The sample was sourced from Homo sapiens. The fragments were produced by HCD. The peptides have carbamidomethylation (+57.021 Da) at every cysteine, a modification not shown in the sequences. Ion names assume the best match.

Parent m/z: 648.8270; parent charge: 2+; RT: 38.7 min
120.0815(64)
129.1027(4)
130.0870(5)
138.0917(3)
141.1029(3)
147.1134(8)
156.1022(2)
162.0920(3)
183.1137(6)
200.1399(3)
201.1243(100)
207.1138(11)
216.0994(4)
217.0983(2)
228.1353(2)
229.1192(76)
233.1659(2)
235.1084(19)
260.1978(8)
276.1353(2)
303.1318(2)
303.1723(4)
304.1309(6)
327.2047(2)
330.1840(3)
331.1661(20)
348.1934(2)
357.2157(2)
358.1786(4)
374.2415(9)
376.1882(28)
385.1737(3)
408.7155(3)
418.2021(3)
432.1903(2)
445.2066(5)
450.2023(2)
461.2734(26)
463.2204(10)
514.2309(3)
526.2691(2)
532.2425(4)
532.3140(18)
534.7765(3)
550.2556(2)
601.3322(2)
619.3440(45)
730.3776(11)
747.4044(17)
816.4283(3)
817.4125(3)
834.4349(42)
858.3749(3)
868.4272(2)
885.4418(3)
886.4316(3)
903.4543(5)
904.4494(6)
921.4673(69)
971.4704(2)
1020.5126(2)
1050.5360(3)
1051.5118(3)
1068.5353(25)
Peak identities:
201.1243 → a2
229.1192 → b2
921.4673 → y9
120.0815 → immonium F
619.3440 → y6
834.4349 → y8
376.1882 → b3
461.2734 → y4
1068.5353 → y10
235.1084 → int FS
532.3140 → y5
747.4044 → y7
730.3776 → y7-NH3
207.1138 → int FS-CO
463.2204 → b4
374.2415 → y3
260.1978 → y2
147.1134 → y1
904.4494 → y9-NH3
903.4543 → y9-H2O
130.0870 → y1-NH3
445.2066 → b4-H2O
358.1786 → b3-H2O
216.0994 → int SQ
129.1027 → y1-H2O
532.2425 → b5-H2O
817.4125 → y8-NH3
1051.5118 → y10-NH3
200.1399 → int NL-CO
816.4283 → y8-H2O
408.7155 → y8-H2O++
534.7765 → y10++
450.2023 → int FSSQ
217.0983 → int FS-H2O
348.1934 → a3
228.1353 → int NL
357.2157 → y3-NH3
550.2556 → b5
601.3322 → y6-H2O
303.1318 → int SSQ
Assignment: DLFSSQSASNLK
Assignment confidence: near certain
Modified residues: none
Theoretical neutral mass: 1295.6357 Da
Precursor error: +2.9 ppm
Share of listed intensity explained: 88%
Order not fixed by the main ion series: D1-L2